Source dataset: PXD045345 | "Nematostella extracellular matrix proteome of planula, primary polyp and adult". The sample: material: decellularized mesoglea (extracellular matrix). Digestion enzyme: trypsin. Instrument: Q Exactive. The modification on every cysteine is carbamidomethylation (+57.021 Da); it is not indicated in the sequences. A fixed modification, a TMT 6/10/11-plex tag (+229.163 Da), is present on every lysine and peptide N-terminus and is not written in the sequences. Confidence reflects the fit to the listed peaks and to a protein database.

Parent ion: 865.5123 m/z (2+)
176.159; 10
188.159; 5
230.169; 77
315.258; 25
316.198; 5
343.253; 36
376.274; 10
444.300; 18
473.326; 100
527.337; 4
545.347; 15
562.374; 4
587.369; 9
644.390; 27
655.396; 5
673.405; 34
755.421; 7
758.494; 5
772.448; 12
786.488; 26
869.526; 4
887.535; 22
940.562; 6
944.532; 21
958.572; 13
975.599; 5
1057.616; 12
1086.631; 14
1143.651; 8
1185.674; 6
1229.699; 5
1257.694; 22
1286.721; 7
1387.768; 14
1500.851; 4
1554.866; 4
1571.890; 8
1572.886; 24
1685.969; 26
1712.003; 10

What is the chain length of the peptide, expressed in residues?
Number of residues: 12.

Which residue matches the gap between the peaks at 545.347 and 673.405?
The two peaks differ by 128.058; this matches glutamine (Q), residue mass 128.059.

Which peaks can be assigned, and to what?
376.27 y1+, 473.33 y2+, 587.37 y3+, 644.39 y4+, 772.45 y5+, 944.53 y7+, 1057.62 y8+, 1185.67 y9+, 1286.72 y10+, 1387.77 y11+, 343.25 b1+, 444.30 b2+, 545.35 b3+, 673.41 b4+, 786.49 b5+, 887.54 b6+, 958.57 b7+, 1086.63 b8+, 1143.65 b9+, 1257.69 b10+, 755.42 y5-NH3+, 527.34 b3-H2O+, 655.40 b4-H2O+, 869.53 b6-H2O+, 940.56 b7-H2O+, 315.26 a1+, 758.49 a5+, 1229.70 a10+, 230.17 tag ion

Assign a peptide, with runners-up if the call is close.
1. ITTQLTAQGNPK - near certain

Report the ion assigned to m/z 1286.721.
The peak at m/z 1286.721 belongs to y10+, i.e. the last 10 residues (TQLTAQGNPK), charge 1+.

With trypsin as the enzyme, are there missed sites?
No, none.